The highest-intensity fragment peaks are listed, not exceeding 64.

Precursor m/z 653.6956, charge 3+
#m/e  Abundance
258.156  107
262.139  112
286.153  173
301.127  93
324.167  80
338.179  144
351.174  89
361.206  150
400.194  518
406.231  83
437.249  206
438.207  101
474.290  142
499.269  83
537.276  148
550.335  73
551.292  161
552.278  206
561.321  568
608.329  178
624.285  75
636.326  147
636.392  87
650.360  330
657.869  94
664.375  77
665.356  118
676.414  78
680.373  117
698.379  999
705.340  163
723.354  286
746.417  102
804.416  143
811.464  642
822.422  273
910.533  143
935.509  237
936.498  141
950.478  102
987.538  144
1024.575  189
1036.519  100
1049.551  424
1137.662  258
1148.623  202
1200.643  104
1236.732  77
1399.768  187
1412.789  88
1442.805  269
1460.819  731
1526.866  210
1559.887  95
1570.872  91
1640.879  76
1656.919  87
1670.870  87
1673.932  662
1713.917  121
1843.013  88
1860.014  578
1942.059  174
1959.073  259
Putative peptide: VWNVHSVLNVLHSLVDK (99%)
Formula: C90H143N25O24
Monoisotopic mass: 1958.0738 Da
Error: -4.5 ppm
Bonds covered: 15 of 16
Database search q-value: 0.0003
Taxon: Mus musculus
Stretches of unproven order: D16-K17
Fragment annotation: a2 at 258.156, y2 at 262.139, b2 at 286.153, int. WN at 301.127, int. VHS at 324.167, int. LHS at 338.179, int. NVH at 351.174, y3 at 361.206, b3 at 400.194, y7^2 at 406.231, int. HSVL at 437.249, int. NVHS at 438.207, y4 at 474.290, b4 at 499.269, y5 at 561.321, a5 at 608.329, b5 at 636.326, y6-H2O at 680.373, y6 at 698.379, b6-H2O at 705.340, b6 at 723.354, b7-H2O at 804.416, y7 at 811.464, b7 at 822.422, y8 at 910.533, b8 at 935.509, y9 at 1024.575, b9 at 1049.551, y10 at 1137.662, b10 at 1148.623, y11 at 1236.732, y13-H2O at 1442.805, y13 at 1460.819, y14 at 1559.887, y15-NH3 at 1656.919, y15 at 1673.932, y16 at 1860.014, p at 1959.073

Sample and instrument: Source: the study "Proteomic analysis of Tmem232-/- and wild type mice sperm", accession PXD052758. Species of origin: Mus musculus. Recorded for this sample: material: sperm from caudal epididymis; time: 8 weeks old; multiplexed genotypes: Tmem232 knockout and wild type. Proteins were proteolysed with trypsin. The data come from timsTOF Pro. The peak lists were processed by MaxQuant, which moves fragments of known charge to their 1+ m/z.